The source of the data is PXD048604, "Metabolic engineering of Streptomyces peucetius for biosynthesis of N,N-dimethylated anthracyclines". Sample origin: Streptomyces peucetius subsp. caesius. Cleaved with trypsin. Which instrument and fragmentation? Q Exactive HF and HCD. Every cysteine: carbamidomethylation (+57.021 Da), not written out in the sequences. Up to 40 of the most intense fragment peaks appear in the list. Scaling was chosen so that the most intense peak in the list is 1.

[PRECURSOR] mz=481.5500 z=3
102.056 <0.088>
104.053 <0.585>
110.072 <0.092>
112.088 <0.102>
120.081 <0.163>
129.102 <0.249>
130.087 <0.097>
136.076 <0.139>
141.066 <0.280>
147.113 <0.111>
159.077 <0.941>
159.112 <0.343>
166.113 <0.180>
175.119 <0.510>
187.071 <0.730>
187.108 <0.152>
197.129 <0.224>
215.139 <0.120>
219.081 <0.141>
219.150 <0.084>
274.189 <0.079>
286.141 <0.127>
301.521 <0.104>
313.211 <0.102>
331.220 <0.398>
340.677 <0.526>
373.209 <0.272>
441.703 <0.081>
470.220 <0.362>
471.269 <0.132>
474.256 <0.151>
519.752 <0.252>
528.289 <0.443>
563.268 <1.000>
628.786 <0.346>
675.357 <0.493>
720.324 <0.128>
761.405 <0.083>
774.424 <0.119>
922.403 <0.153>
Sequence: DAMSVGSDYADRR
Probability correct: 99%
Mods: none | Elemental formula: C57H91N19O23S | Calculated mass: 1441.6256 Da | Bonds covered: 8 of 12
Assignments: 175.119 = y1 +R | 331.220 = y2 +R | 166.113 = y2++ | 340.677 = y5++ +YAD | 441.703 = y7++ +SD | 470.220 = y8++ +G | 519.752 = y9++ +V | 563.268 = y10++ +S | 628.786 = y11++ +M | 187.071 = b2 +DA | 313.211 = y2-H2O | 922.403 = y8-NH3 | 159.077 = a2 | 159.112 = int(SV-CO) | 187.108 = int(SV) | 219.081 = int(MS) | 104.053 = Imm-M | 112.088 = Imm-R-NH3 | 136.076 = Imm-Y